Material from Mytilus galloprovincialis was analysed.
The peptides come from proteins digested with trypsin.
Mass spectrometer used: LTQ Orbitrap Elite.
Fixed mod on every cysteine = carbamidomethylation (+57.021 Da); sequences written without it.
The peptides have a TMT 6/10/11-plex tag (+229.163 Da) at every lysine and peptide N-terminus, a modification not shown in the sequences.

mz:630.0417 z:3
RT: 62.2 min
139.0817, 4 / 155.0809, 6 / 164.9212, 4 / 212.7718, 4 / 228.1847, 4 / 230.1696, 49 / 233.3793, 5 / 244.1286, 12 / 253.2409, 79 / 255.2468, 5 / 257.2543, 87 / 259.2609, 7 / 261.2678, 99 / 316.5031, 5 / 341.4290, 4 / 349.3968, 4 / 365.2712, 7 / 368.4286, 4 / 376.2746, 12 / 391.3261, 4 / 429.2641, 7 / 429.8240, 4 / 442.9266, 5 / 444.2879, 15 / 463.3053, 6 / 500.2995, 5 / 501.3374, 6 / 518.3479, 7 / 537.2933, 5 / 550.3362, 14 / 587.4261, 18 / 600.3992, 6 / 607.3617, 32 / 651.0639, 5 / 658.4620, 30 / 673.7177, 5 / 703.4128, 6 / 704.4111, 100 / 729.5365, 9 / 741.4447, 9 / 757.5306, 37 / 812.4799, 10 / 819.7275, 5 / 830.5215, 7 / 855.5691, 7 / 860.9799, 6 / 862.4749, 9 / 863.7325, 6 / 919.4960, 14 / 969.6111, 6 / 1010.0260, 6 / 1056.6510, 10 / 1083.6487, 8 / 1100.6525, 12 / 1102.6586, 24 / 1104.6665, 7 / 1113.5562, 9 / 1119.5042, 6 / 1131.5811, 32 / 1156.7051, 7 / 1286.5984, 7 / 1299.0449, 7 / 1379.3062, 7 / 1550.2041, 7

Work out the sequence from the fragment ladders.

With m/z 630.0417 and charge 3+, the precursor has a neutral mass of 1887.103 Da.

The y ladder begins at 19.018 (water plus a proton) and is read from the C-terminus:
y1 376.2746: +357.2568 = K(+229.16)
y2 463.3053: +87.0307 = S
y3 550.3362: +87.0309 = S
y4 607.3617: +57.0255 = G
y5 704.4111: +97.0494 = P
y7 862.4749: +158.0638 = a gap, perhaps A + S, or G + T
y8 919.4960: +57.0211 = G
y10 1131.5811: +212.0851 = a gap, perhaps D + P
Subtracting the last y ion from MH+: 756.53 = a gap (residues unknown)

b series, N-terminal end first, starting from the mass of a proton (1.007):
b1 587.4261: +586.4188 = K(+229.16) with the terminal +229.16
b2 658.4620: +71.0359 = A
b3 757.5306: +99.0686 = V
b5 969.6111: +212.0805 = a gap, perhaps D + P
b(n) 1083.6487: +114.0376 = possibly N, or G + G

b 1083.6487 plus y 862.4749 differs from the neutral mass plus two protons by 57.01 = G
b 1083.6487 plus y 704.4111 differs from the neutral mass plus two protons by 101.06 = T

The steps fix KAV{212.0805}GGTPGSSK, where a mass stands for residues that they leave open.

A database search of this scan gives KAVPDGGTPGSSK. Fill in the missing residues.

Gap 212.0805 -> PD (212.080)
The whole peptide comes to 1887.103 Da, against 1887.103 measured.

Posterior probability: 99%
Fragment annotation:
  704.4111 y_5
  230.1696 cleaved tag
  757.5306 b_3
  607.3617 y_4
  1131.5811 y_10
  658.4620 b_2
  587.4261 b_1
  550.3362 y_3
  919.4960 y_8
  376.2746 y_1
  862.4749 y_7
  729.5365 a_3
  1083.6487 b_7
  463.3053 y_2
  969.6111 b_5
Likely also present: AQAQIAAK [z=2] - b_2 429.2641, b_3 500.2995, y_3 518.3479, b_5 741.4447, b_6 812.4799, y_6 830.5215